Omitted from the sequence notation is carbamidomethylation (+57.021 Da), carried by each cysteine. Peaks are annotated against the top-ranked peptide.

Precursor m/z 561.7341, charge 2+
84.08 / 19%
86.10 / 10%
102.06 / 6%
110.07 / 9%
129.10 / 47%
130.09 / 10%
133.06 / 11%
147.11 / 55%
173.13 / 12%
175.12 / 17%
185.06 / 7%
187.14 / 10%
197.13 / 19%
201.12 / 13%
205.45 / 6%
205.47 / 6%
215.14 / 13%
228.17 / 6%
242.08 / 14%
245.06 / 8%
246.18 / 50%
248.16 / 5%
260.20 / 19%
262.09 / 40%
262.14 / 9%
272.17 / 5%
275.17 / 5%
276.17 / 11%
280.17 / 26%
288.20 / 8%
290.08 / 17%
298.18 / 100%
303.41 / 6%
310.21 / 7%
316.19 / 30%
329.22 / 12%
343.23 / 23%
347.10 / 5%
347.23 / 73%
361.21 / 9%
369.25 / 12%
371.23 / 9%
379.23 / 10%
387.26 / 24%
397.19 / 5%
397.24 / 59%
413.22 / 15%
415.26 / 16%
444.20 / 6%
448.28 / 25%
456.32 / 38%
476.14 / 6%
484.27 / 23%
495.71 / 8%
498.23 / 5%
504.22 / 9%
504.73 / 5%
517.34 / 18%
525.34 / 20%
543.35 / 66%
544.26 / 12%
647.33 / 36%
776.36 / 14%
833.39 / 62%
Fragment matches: none
Peptide call: unidentified
Neutral mass: 1121.454 Da

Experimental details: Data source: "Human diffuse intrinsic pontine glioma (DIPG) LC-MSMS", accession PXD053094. The biological material was derived from Homo sapiens. Conditions of this sample: material: anti-Flag immunoprecipitate from whole-cell lysate; extract: Flag affinity pull-down, SDS-PAGE gel bands. Proteins were subjected to digestion with trypsin. Spectra were acquired by HCD fragmentation; the instrument was Q Exactive HF.